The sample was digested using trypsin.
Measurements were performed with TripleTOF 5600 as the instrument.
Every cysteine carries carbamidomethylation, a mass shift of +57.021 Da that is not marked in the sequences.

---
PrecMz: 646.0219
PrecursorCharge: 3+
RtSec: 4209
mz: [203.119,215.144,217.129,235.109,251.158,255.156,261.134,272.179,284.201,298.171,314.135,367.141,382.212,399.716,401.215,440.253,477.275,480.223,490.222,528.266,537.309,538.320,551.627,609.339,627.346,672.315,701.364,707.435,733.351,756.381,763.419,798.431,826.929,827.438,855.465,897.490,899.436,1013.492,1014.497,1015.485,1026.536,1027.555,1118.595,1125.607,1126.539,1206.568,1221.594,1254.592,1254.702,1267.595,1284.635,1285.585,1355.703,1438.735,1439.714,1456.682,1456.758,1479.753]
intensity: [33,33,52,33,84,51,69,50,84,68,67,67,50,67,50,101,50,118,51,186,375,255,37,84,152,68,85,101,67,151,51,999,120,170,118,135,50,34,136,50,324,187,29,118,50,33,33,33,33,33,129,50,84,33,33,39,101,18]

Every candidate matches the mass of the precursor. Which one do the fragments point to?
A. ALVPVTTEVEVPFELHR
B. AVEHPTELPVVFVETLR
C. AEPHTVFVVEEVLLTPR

A, sequence ALVPVTTEVEVPFELHR. Matched b and y ion counts: 10 for A, 0 for B and 0 for C.

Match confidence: 99%
Peak identities: 701.36 y5, 798.43 y6, 399.72 y6++, 897.49 y7, 1026.54 y8, 1125.61 y9, 1355.70 y11, 1456.76 y12, 826.93 y14++, 551.63 y14+++, 284.20 b3, 440.25 y7-H2O++, 1438.74 y12-H2O, 1439.71 y12-NH3, 528.27 int(PVTTE), 827.44 y14++ 13C